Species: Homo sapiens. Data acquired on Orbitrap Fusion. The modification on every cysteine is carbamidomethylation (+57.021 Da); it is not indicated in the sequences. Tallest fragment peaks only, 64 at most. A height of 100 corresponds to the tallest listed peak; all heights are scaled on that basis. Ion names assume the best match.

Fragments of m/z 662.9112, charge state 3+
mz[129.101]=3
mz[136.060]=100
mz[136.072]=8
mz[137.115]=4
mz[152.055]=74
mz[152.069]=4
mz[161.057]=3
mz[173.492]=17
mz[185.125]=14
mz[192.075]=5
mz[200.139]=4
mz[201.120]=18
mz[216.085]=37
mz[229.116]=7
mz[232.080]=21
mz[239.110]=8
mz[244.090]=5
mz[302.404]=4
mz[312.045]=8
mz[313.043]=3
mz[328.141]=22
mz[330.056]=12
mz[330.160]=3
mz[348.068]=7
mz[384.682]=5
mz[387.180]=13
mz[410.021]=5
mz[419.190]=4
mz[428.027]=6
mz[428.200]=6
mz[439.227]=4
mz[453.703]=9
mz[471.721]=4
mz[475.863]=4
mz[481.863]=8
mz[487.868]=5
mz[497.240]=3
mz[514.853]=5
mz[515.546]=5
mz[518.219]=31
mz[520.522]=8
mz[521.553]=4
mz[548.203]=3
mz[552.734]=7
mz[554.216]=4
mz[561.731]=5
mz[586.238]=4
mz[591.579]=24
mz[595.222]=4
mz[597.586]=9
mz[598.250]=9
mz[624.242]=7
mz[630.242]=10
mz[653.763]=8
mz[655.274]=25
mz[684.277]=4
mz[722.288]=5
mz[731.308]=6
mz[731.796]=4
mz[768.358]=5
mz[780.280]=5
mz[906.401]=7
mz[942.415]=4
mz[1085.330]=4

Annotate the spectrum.
518.22 -> y4; 655.27 -> y5; 328.14 -> y5(2+); 201.12 -> a2; 185.13 -> y1; 387.18 -> y3; 630.24 -> precursor-H3PO4(3+); 229.12 -> b2; 428.20 -> y7(2+); 768.36 -> y6; 780.28 -> y13-H3PO4(2+); 384.68 -> y6(2+); 942.42 -> y8; 471.72 -> y8(2+); 419.19 -> y7-H2O(2+); 330.16 -> b3

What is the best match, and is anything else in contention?
DLTHS(ph)DS(ph)ESSLHMSDR(+10) (confidence 85%)

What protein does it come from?
Stromal interaction molecule 1 (STIM1, Q13586), residues 515 to 530.

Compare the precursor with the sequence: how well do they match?
Against the calculated m/z of 662.9107, the error is +0.7 ppm.

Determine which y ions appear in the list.
y1, y3, y4, y5, y6, y7 and y8.